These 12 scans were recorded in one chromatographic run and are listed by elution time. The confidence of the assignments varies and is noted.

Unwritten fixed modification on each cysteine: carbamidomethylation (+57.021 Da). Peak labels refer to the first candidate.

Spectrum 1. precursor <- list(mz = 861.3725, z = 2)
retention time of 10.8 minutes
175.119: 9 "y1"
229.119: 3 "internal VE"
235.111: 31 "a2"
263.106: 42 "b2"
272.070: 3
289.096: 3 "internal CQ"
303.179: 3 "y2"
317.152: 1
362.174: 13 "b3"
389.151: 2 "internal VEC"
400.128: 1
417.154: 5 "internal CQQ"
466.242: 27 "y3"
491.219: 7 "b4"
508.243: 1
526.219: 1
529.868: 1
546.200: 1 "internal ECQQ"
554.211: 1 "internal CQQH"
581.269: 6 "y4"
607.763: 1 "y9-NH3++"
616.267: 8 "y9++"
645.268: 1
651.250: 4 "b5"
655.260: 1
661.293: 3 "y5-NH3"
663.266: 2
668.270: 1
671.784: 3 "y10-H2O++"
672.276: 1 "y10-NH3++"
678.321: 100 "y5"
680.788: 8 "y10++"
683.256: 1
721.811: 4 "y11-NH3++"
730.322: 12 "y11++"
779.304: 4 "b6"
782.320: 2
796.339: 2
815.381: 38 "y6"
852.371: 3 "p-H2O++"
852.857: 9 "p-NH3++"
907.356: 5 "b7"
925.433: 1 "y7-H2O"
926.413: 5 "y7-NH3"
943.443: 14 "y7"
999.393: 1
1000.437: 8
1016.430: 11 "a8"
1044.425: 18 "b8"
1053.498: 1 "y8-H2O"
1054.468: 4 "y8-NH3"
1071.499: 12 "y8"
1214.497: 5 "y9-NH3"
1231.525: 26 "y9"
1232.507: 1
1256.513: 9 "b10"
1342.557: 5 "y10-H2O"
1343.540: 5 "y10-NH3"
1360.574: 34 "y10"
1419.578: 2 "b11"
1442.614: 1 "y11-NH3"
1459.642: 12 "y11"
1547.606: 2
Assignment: M(+31.99)VVECQQHPDYQR
Match confidence: moderate
Observed mass: 1720.730 Da

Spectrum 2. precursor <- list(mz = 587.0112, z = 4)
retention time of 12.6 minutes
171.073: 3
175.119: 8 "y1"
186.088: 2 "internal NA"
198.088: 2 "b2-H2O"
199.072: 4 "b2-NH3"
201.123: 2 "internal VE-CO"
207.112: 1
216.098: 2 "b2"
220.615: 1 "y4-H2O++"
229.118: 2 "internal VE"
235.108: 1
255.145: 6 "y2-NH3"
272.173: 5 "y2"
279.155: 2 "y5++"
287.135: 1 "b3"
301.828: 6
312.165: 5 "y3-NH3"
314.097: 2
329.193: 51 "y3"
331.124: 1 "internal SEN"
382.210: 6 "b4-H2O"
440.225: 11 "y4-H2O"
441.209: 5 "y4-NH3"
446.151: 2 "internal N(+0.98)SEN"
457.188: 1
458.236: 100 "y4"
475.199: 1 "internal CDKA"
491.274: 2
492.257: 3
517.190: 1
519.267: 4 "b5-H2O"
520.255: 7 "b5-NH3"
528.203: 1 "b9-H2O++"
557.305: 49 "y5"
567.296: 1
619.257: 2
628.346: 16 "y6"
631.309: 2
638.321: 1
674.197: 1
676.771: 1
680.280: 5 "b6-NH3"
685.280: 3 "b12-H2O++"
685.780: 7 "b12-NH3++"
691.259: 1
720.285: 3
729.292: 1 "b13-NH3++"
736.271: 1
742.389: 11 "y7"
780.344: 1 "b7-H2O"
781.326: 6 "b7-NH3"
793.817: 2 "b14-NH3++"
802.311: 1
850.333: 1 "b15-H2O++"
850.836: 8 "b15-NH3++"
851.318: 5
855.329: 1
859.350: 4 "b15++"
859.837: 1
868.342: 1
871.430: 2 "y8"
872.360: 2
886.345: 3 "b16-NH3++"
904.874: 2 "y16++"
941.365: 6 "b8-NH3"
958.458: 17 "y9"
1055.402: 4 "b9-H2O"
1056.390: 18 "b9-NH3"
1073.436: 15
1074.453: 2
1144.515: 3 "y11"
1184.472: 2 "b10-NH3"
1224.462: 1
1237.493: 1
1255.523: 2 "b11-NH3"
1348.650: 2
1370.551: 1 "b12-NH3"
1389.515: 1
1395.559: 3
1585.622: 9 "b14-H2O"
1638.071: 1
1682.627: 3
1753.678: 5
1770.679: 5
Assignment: QSALHCTCDKAN(+0.98)SENAVEGPR
Match confidence: very strong
Cleavages seen: 13 of 20
Observed mass: 2344.016 Da

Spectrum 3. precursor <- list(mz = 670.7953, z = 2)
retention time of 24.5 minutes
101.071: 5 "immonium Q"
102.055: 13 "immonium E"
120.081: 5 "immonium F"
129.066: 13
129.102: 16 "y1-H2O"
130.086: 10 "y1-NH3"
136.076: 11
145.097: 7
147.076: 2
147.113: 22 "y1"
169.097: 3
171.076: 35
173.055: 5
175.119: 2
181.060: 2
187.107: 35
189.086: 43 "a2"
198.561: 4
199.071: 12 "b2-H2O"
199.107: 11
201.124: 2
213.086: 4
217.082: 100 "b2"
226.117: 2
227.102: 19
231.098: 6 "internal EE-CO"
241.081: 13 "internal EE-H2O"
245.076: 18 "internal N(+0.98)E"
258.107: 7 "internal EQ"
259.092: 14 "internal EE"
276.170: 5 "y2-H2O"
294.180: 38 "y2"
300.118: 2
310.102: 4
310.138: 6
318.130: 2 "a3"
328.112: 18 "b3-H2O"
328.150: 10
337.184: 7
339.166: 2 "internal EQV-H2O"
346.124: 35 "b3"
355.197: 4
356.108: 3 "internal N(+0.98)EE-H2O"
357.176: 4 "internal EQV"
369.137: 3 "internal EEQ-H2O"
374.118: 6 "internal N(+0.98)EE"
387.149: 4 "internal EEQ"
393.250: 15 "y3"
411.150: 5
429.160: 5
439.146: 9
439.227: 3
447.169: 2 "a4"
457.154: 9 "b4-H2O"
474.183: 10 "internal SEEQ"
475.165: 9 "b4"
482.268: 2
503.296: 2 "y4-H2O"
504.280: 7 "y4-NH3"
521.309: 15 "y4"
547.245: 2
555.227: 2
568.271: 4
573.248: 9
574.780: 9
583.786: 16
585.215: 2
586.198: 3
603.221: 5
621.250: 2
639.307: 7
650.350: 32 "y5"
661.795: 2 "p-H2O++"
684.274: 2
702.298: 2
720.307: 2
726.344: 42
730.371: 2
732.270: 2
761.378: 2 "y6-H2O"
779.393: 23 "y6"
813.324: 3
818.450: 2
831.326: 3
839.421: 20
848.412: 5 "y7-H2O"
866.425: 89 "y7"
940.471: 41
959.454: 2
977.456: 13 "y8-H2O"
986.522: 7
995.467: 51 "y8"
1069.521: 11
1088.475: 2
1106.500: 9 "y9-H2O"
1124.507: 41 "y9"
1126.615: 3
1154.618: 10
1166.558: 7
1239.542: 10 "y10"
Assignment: TN(+0.98)EESEEQVFK
Match confidence: very strong
Cleavages seen: 10 of 10
Observed mass: 1339.576 Da

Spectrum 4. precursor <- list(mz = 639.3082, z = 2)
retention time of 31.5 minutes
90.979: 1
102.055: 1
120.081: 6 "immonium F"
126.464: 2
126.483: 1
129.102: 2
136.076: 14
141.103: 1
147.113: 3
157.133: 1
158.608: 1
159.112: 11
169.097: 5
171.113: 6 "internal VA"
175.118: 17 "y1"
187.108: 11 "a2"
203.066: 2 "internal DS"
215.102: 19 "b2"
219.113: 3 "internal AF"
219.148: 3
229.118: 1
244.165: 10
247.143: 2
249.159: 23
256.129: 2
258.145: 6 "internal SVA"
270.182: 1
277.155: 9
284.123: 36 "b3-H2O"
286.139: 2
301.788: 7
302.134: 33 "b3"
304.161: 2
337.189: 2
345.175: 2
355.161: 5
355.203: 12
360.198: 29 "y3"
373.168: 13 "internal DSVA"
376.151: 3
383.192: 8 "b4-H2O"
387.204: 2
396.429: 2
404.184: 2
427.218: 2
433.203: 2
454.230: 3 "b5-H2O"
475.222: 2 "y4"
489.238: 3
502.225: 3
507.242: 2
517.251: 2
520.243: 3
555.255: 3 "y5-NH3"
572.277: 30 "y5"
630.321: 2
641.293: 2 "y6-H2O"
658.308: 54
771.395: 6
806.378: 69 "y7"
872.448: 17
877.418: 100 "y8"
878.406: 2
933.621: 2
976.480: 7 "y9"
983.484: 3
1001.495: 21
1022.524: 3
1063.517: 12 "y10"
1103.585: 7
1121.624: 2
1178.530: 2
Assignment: VDSVAFSPDGQR
Match confidence: very strong
Cleavages seen: 8 of 11
Observed mass: 1276.602 Da

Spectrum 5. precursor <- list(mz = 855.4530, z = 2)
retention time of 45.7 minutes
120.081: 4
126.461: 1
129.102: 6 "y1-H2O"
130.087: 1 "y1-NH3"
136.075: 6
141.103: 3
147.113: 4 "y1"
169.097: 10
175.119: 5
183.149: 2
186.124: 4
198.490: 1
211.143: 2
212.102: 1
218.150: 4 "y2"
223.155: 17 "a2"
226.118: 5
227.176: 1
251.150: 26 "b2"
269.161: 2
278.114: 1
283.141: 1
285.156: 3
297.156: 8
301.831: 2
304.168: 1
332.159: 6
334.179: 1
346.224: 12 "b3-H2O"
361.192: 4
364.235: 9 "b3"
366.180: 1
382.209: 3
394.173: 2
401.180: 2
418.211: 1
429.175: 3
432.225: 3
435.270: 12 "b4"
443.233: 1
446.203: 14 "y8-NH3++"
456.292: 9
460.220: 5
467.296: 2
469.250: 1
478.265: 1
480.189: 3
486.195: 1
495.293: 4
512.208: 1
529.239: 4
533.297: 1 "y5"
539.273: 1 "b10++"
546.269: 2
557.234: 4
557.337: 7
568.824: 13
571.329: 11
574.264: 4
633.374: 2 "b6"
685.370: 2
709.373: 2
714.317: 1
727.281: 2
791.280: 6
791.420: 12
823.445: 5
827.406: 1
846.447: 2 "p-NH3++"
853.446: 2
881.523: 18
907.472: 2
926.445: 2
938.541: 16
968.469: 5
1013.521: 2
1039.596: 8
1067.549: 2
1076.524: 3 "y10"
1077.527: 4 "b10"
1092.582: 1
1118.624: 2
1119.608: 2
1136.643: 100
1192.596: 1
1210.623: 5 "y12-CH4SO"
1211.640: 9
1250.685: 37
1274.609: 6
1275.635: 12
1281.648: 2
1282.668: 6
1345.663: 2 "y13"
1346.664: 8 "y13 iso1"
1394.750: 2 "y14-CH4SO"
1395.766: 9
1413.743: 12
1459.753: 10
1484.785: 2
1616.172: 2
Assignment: HLIAPTPAM(+15.99)EVLSDAK with an M+1 precursor
Match confidence: very strong
Cleavages seen: 8 of 15
Observed mass: 1708.891 Da (M+1 peak)

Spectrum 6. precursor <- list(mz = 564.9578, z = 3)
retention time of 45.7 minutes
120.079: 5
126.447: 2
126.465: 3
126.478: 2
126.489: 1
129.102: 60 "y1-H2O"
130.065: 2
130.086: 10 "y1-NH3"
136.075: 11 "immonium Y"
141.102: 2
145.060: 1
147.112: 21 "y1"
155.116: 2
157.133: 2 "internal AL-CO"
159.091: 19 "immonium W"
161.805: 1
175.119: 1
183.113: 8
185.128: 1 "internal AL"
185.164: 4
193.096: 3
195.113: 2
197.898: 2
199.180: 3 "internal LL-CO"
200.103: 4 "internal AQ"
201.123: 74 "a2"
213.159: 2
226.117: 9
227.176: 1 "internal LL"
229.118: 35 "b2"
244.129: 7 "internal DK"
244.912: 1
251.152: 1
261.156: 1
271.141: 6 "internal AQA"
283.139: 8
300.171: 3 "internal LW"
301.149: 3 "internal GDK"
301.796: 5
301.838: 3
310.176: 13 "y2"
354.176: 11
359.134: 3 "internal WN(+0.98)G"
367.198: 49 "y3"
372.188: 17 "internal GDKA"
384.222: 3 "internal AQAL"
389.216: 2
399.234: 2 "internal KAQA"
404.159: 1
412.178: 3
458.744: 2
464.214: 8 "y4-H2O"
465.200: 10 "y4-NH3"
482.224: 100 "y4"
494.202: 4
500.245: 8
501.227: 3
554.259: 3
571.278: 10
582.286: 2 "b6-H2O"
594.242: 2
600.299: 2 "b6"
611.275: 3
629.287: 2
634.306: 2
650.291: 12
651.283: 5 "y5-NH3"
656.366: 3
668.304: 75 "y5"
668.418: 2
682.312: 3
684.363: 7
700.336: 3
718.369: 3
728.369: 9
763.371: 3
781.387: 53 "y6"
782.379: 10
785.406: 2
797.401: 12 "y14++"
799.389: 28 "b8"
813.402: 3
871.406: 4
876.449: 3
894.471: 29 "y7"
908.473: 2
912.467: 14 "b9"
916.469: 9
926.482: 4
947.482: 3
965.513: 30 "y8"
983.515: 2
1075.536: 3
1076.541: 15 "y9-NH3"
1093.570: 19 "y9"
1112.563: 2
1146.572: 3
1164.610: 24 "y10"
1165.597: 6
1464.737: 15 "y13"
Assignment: VEGDKAQALLWN(+0.98)GYK
Match confidence: very strong
Cleavages seen: 12 of 14
Observed mass: 1691.852 Da

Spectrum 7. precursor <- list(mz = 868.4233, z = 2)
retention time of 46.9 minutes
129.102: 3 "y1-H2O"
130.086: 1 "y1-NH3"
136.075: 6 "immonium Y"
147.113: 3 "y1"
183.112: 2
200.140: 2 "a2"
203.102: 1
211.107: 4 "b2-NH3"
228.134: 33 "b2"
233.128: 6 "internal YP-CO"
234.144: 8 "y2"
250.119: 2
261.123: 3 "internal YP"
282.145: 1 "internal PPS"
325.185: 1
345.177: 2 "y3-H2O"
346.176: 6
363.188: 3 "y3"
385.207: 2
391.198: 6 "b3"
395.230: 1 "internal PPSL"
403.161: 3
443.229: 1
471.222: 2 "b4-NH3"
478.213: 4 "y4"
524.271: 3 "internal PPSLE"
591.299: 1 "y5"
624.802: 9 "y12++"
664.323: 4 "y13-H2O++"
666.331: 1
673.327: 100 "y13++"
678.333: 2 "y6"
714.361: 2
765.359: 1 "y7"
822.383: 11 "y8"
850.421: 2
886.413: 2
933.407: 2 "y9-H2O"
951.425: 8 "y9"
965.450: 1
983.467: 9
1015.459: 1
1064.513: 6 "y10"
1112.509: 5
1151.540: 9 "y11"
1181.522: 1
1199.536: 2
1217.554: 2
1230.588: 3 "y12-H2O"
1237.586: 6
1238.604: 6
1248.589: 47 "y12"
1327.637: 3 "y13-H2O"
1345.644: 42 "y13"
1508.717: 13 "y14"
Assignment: INYPPSLEGSSIDESK
Match confidence: very strong
Cleavages seen: 14 of 15
Observed mass: 1734.832 Da

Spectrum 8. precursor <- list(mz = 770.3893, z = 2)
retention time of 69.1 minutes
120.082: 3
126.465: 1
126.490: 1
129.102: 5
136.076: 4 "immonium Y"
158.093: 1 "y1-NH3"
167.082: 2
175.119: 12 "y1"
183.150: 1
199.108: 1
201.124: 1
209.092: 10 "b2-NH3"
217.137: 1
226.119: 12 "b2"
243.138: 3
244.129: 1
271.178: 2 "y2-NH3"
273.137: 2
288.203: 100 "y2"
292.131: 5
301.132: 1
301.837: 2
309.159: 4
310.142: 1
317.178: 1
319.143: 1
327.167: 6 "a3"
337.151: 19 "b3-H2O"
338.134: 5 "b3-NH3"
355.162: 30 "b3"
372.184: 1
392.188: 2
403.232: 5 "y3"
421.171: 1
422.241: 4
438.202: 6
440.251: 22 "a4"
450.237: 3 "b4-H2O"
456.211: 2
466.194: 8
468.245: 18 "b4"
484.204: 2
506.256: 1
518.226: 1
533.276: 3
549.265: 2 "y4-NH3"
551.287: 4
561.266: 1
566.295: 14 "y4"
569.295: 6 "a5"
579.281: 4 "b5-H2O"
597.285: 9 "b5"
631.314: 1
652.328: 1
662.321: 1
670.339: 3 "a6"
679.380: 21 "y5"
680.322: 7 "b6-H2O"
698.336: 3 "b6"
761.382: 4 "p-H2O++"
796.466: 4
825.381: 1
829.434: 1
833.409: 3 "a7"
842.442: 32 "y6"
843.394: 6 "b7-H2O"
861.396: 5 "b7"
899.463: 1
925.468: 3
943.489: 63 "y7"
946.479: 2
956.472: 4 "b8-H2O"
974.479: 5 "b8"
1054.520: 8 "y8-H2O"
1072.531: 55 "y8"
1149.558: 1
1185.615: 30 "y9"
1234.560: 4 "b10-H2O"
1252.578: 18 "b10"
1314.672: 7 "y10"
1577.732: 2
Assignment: KN(-17.03)ELETYIYDLR
Match confidence: moderate
Observed mass: 1538.764 Da

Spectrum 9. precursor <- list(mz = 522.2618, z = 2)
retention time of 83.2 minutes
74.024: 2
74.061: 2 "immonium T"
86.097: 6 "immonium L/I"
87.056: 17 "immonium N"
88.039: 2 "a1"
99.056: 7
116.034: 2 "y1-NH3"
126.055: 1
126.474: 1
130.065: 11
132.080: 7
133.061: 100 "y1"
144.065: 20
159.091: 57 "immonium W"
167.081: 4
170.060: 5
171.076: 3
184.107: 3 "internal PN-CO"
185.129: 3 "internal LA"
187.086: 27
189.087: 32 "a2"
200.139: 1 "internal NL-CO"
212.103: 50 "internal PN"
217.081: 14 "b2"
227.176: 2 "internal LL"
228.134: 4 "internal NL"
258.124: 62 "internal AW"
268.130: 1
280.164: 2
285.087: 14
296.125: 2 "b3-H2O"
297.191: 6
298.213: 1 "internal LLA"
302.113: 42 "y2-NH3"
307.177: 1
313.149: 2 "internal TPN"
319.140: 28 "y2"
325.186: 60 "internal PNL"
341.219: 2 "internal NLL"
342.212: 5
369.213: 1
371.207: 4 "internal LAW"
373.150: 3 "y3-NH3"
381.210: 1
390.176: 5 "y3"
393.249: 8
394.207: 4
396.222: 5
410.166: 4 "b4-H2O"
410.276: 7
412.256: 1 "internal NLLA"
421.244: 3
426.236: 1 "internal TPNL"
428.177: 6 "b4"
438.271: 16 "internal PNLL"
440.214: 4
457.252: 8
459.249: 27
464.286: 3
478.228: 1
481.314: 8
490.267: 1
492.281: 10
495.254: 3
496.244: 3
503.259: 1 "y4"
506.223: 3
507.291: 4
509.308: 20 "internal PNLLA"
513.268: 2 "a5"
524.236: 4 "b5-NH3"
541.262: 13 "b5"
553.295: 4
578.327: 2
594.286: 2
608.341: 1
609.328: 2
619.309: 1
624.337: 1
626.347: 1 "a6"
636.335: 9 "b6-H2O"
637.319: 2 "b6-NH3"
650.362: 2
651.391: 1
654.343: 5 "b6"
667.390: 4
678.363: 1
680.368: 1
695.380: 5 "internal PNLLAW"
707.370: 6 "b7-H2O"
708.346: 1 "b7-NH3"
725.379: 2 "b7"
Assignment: DTPNLLAWN
Match confidence: very strong
Cleavages seen: 6 of 8
Observed mass: 1042.509 Da

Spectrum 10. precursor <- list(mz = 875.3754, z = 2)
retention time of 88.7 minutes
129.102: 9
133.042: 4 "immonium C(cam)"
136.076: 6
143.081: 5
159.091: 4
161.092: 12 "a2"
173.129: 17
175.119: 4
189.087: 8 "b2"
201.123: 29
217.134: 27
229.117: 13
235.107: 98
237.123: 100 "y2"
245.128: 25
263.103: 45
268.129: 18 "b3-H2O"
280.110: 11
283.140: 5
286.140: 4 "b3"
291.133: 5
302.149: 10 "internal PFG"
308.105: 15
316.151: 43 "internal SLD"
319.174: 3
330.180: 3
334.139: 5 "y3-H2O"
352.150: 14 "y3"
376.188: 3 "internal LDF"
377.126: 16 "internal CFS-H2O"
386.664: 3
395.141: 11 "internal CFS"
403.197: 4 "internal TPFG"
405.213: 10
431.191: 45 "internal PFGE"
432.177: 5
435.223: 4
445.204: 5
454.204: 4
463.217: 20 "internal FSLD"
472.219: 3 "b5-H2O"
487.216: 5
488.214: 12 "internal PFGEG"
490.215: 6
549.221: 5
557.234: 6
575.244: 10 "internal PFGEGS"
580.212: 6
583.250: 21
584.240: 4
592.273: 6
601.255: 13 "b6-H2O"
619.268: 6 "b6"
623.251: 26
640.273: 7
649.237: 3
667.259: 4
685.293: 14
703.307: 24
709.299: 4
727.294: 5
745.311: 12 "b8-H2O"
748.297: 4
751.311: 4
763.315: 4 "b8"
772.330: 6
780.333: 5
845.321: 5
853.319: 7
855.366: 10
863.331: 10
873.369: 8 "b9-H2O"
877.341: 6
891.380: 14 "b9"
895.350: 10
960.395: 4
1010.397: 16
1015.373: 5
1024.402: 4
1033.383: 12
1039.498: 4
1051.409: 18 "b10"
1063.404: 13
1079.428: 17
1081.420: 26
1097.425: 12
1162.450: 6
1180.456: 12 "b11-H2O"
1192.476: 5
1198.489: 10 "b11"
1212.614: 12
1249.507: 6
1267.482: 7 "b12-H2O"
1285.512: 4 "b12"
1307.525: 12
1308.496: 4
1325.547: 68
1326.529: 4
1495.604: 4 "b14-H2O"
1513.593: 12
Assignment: STPFGEGSQCFSLDFA
Match confidence: very strong
Cleavages seen: 10 of 15
Observed mass: 1748.736 Da

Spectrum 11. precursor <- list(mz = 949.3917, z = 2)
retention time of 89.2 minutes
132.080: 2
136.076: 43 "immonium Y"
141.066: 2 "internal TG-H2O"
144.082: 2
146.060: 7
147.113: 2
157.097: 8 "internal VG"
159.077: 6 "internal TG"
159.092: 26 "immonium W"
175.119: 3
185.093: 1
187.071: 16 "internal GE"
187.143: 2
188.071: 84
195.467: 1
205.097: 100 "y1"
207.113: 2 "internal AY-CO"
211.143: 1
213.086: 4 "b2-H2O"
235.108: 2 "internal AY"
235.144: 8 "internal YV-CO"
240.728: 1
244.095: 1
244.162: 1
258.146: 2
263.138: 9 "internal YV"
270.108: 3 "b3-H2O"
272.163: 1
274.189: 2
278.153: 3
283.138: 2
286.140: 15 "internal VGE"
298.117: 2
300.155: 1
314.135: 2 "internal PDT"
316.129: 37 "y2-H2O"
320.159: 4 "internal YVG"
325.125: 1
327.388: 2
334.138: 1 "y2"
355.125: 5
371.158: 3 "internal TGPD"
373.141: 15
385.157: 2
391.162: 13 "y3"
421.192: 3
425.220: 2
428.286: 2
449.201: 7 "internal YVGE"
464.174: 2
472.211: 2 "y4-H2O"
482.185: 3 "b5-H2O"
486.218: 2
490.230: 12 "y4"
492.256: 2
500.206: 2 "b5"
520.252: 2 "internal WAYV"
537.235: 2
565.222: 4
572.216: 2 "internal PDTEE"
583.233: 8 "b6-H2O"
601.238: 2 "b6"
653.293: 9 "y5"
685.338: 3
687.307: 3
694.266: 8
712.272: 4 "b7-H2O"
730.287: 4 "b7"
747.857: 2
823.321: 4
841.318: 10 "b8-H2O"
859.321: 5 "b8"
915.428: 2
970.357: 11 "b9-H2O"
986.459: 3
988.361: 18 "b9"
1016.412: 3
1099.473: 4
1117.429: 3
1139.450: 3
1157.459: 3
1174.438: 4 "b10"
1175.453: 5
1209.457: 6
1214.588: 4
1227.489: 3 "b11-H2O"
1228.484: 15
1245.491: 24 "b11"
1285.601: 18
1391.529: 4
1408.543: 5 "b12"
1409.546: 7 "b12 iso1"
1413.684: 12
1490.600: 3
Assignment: ETGPDTEEEWAYVGEW
Match confidence: very strong
Cleavages seen: 11 of 15
Observed mass: 1896.769 Da

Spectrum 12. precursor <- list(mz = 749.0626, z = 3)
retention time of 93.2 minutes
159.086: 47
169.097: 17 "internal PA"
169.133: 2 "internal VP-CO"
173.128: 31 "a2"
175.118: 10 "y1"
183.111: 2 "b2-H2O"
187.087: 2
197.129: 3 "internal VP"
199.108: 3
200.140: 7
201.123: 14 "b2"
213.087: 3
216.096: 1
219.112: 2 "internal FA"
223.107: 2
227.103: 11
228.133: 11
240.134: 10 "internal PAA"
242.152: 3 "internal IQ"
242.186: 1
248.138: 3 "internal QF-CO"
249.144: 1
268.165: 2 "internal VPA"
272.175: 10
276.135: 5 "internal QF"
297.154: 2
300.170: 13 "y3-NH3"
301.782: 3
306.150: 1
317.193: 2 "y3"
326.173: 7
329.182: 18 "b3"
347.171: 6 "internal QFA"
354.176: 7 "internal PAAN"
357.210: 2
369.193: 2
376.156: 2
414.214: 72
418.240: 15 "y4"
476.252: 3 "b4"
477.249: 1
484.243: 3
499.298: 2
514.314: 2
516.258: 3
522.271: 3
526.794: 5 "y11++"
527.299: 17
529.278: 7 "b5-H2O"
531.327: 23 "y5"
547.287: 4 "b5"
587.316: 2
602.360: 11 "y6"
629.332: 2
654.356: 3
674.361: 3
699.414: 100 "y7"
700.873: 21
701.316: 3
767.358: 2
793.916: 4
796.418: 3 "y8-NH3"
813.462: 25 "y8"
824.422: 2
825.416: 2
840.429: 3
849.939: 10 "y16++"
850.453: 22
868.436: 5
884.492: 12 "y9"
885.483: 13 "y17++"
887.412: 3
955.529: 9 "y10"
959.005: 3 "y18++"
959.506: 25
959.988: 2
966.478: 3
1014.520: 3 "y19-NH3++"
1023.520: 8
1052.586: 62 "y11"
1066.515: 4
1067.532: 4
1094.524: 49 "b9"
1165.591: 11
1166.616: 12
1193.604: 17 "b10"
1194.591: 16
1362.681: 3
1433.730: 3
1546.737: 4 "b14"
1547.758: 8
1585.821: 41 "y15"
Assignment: SIQFALWPEVPAANPALTAAR plus a sodium ion in place of a proton (+21.982 Da), site not determined
Match confidence: strong
Observed mass: 2244.166 Da

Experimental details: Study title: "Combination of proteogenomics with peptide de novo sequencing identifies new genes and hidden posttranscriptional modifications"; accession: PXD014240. Source organism: Sordaria macrospora. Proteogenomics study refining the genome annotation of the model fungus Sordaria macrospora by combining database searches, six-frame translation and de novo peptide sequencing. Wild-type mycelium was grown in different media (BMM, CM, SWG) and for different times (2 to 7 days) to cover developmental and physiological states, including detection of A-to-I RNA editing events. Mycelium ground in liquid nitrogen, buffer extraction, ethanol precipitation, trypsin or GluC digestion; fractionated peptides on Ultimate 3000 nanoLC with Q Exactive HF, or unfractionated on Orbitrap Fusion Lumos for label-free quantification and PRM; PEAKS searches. For digestion, trypsin was used.